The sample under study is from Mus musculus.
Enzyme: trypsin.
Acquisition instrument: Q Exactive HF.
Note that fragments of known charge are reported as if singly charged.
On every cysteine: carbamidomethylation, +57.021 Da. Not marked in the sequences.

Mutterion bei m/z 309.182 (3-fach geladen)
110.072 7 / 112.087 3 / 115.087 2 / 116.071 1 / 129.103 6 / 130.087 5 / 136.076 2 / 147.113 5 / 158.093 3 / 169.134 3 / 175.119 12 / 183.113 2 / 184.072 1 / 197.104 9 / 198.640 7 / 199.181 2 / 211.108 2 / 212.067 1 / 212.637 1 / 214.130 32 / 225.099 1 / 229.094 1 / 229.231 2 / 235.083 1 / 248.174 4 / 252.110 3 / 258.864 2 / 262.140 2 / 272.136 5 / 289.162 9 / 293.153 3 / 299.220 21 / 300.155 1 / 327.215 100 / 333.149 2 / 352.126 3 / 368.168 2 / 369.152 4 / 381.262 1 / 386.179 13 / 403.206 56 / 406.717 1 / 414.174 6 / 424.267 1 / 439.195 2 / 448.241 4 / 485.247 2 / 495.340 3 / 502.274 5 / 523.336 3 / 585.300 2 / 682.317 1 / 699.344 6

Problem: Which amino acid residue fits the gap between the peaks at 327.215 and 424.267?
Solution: Spacing 97.052 -> proline (P), residue mass 97.053.

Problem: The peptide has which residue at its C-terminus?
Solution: Arginine [R].

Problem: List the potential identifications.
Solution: GRIPVNNR
ID confidence: 0.99

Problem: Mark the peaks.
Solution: immonium R-NH3 112.087, y1-NH3 158.093, y1 175.119, b2-NH3 197.104, b4 2+ 212.637, b2 214.130, NN internal 229.094, y2-NH3 272.136, y2 289.162, a3 299.220, b3 327.215, y3-NH3 386.179, y3 403.206, b4 424.267, y4-NH3 485.247, a5 495.340, y4 502.274, b5 523.336

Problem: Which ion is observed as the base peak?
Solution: The ion b3 accounts for m/z 327.215: the first 3 residues (GRI), charge 1+.

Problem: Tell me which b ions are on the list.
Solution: b2, b3, b4 and b5.

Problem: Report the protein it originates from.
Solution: Dihydrolipoyl dehydrogenase, mitochondrial (Dld, O08749), residues 335 to 342.